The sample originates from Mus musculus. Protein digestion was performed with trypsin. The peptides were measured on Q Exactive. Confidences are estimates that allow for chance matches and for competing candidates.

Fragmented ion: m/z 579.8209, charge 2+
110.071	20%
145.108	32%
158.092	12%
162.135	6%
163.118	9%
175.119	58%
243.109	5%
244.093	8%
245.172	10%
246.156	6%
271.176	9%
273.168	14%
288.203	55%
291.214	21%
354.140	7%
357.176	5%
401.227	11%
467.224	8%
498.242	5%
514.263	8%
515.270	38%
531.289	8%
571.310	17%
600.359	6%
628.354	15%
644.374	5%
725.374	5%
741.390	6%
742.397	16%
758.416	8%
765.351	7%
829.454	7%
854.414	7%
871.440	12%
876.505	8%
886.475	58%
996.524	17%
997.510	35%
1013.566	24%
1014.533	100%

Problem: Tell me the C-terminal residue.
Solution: Arginine, written R.

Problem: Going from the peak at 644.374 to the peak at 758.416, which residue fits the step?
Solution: The difference is 114.042, which corresponds to asparagine (N), residue mass 114.043.

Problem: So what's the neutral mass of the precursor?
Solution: 1157.627 Da; that is (m/z − 1.00728) times 2.

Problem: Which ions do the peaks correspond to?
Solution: 175.119 (y1) | 288.203 (y2) | 531.289 (y4) | 644.374 (y5) | 758.416 (y6) | 829.454 (y7) | 886.475 (y8) | 273.168 (b1) | 401.227 (b3) | 515.270 (b4) | 628.354 (b5) | 742.397 (b6) | 871.440 (b7) | 158.092 (y1-NH3) | 271.176 (y2-NH3) | 514.263 (y4-NH3) | 741.390 (y6-NH3) | 498.242 (b4-NH3) | 725.374 (b6-NH3) | 854.414 (b7-NH3) | 245.172 (a1) | 600.359 (a5) | 571.310 (prec-NH3^2) | 243.109 (internal GAN) | 244.093 (internal NE) | 357.176 (internal INE) | 145.108 (tag ion)

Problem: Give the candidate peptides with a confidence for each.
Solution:
- [iTRAQ4plex]-QGANINEIR (prob. 99%)

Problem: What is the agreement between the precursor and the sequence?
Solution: m/z (calc) = 579.8210; error = -0.2 ppm.

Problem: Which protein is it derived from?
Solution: Poly(rC)-binding protein 1 (Pcbp1, P60335), residues 298 to 306.

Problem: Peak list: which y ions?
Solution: y1, y2, y4, y5, y6, y7 and y8.